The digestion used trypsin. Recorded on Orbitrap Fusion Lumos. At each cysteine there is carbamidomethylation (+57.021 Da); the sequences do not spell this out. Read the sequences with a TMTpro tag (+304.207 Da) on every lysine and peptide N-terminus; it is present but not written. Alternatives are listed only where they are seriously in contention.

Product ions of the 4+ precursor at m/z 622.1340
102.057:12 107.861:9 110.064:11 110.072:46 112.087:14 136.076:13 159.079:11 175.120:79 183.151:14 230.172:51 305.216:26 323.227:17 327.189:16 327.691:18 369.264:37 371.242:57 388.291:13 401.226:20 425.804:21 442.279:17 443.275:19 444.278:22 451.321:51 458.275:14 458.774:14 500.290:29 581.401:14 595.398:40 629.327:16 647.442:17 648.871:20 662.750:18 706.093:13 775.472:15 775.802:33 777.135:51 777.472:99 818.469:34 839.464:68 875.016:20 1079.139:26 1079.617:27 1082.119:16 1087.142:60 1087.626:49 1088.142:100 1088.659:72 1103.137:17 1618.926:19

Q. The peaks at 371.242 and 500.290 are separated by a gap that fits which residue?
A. The match is glutamate (E): gap 129.048, residue mass 129.043.

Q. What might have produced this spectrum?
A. KLPLEVTTRPIEEPVR 0.99

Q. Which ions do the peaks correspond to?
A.
y(1)	175.12
y(7)	839.46
y(3)	371.24
b(5)^2	595.40
b(1)^2	369.26
y(14)^2	818.47
y(4)	500.29
cleaved tag	305.22
b(2)^2	425.80
y(15)^2	875.02
y(11)^2	648.87
b(12)^3	662.75
y(5)	629.33
int(VTTR)	458.28
imm R-NH3	112.09
imm E	102.06

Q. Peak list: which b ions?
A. b1, b2, b5 and b12.